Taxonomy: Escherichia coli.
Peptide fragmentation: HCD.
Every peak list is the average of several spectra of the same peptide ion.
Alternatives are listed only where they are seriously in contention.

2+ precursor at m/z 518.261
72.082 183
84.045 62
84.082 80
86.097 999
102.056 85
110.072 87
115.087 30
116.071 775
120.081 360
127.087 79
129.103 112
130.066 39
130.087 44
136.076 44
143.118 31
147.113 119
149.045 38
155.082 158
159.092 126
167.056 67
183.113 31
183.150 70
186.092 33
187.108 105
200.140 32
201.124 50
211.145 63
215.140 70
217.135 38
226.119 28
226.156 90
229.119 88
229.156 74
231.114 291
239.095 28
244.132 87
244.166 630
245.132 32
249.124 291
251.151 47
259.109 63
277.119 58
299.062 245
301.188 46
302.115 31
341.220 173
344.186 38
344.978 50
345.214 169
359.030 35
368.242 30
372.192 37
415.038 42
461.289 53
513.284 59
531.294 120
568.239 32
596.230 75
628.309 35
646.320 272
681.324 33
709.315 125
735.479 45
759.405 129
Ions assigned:
y1 +K: 147.113
y2 +P: 244.166
y3 +T: 345.214
y4 +W: 531.294
y5 +D: 646.320
y6 +L: 759.405
b2 +EF: 277.119
y1-H2O: 129.103
y1-NH3: 130.087
y2-H2O: 226.156
y4-H2O: 513.284
y5-H2O: 628.309
b2-H2O: 259.109
b3-H2O: 372.192
a1: 102.056
a2: 249.124
internal LD-CO: 201.124
internal LD: 229.119
internal DW: 302.115
imm. E-H2O: 84.045
imm. K-NH3: 84.082
imm. L/I: 86.097
imm. F: 120.081
imm. W: 159.092
Peptide candidates:
- EFLDWTPK, very high
PTMs: none
Calculated monoisotopic mass: 1034.5073 Da
Order not fixed by the main ion series: E1-F2